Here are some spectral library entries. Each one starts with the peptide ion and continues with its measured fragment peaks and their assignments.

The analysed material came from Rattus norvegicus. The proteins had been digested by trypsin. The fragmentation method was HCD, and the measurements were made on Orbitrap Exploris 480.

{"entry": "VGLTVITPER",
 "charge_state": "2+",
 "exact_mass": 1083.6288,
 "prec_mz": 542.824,
 "m_z": [110.071, 120.081, 129.102, 136.076, 143.118, 147.113, 157.097, 171.113, 173.129, 175.119, 185.165, 201.123, 213.160, 215.139, 217.098, 217.134, 245.129, 262.118, 270.182, 353.218, 371.229, 401.215, 411.211, 411.712, 436.266, 452.288, 478.225, 502.262, 577.294, 615.346, 669.339, 670.340, 714.414, 724.364, 725.366, 815.462, 821.416, 822.418, 874.501, 985.569],
 "ab": [11, 47, 19, 16, 16, 10, 11, 12, 10, 22, 13, 12, 9, 12, 10, 14, 9, 13, 12, 23, 14, 16, 11, 24, 9, 9, 14, 39, 17, 100, 8, 12, 61, 9, 14, 68, 21, 43, 9, 22],
 "ion": ["", "", "a2", "", "GL-CO internal", "", "b2", "GL internal", "TV-CO internal", "y1", "VI-CO internal", "TV internal", "VI internal", "LT internal", "", "", "", "", "b3", "b4-H2O", "b4", "y3", "", "", "", "b5-H2O", "", "y4", "", "y5", "", "", "y6", "", "", "y7", "", "", "", "y9"]}
Chance of being right: 0.99

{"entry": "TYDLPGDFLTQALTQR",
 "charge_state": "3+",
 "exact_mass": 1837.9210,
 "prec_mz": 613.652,
 "m_z": [120.081, 136.076, 147.113, 171.149, 173.129, 175.119, 197.129, 199.180, 201.124, 227.177, 230.115, 237.123, 265.118, 270.108, 380.144, 404.224, 417.181, 434.219, 517.310, 549.247, 556.299, 588.346, 616.229, 662.328, 664.854, 665.345, 673.853, 691.419, 699.381, 716.404, 717.419, 733.365, 758.344, 759.353, 762.334, 817.451, 819.471, 834.413, 909.390, 930.527],
 "ab": [70, 29, 15, 16, 20, 28, 14, 20, 29, 18, 15, 89, 25, 30, 76, 34, 14, 21, 44, 18, 15, 73, 14, 28, 25, 22, 35, 15, 16, 59, 19, 29, 19, 20, 17, 100, 14, 50, 23, 20],
 "ion": ["imm. F", "imm. Y", "", "", "", "y1", "", "", "", "", "TQ internal", "a2", "b2", "PGD internal", "b3", "y3", "", "", "y4", "", "", "y5", "", "", "y12-H2O²⁺", "y12-NH3²⁺", "y12²⁺", "", "y6-NH3", "y6", "", "", "", "", "b7", "y7", "", "", "b8", "y8"]}
Chance of being right: 0.99